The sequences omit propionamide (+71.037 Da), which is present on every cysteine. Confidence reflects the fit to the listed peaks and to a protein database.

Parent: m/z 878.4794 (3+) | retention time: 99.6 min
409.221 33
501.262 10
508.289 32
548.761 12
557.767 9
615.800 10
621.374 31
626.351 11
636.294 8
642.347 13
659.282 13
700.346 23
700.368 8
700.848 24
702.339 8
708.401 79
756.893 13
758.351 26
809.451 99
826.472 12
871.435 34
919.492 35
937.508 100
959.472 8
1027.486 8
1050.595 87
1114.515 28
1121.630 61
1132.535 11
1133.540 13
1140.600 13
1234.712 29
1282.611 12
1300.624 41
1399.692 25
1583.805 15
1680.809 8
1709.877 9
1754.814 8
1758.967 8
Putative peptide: GLGQECVLSSSPAVLALQTSLVFSR
Reliability: 99%
Mods: only the fixed ones; Elemental formula: C115H193N31O37S; Calculated mass: 2632.3894 Da; Bonds covered: 14 of 24; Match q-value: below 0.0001; Protein match: DNA-dependent protein kinase catalytic subunit (PRKDC, P78527)
Assignments:
y3+: 409.221
y4+: 508.289
y5+: 621.374
y6+: 708.401
y7+: 809.451
y8+: 937.508
y9+: 1050.595
y10+: 1121.630
y11+: 1234.712
b6+: 659.282
b7+: 758.351
b8+: 871.435
b11+: 1132.535
b13+: 1300.624
b14+: 1399.692
b16+: 1583.805
y8-H2O+: 919.492
b10-H2O+: 1027.486
b11-H2O+: 1114.515
b13-H2O+: 1282.611
b11+ isotope: 1133.540

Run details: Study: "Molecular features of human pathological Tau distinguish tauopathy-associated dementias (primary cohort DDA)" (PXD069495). The sample comes from Homo sapiens. Sample details: material: cerebral cortex; clinical group: chronic traumatic encephalopathy; extract: sarkosyl-insoluble fraction. Peptides were generated by digestion with trypsin. The peptides were measured on timsTOF Pro.